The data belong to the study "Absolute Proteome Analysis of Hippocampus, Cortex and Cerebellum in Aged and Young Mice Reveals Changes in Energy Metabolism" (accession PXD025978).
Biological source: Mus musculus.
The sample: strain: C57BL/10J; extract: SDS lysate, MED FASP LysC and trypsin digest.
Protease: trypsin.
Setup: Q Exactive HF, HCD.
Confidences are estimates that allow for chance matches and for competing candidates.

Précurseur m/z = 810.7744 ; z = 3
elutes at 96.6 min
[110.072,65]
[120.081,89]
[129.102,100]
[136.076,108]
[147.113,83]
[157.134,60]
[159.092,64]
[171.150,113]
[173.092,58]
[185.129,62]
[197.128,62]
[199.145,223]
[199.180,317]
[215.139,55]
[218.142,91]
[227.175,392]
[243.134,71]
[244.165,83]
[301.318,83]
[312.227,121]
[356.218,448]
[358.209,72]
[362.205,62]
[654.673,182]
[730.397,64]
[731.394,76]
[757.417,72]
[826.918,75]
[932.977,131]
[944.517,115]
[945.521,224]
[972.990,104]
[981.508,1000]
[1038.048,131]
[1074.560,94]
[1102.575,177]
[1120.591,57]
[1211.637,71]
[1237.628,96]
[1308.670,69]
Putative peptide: LLEIPPQTRFDYTVTNLAGGPK (0.90)
Mods: none | Theoretical neutral mass: 2429.2955 Da | Error: +2.4 ppm | Bond coverage: 9 of 21 | Protein match: Lysophosphatidic acid phosphatase type 6 (Acp6, Q8BP40) | Protein positions: 73-94 | Organism: Mus musculus
Ions assigned:
immonium F 120.081
y_1-H2O 129.102
immonium Y 136.076
y_1 147.113
internal LA-CO 157.134
internal LA 185.129
a_2 199.180
internal LE-CO 215.139
b_2 227.175
internal LE 243.134
y_2 244.165
b_3 356.218
y_4 358.209
y_8 757.417
y_17++ 932.977
y_18-NH3++ 972.990
y_18++ 981.508
y_19++ 1038.048
y_20++ 1102.575
y_11 1120.591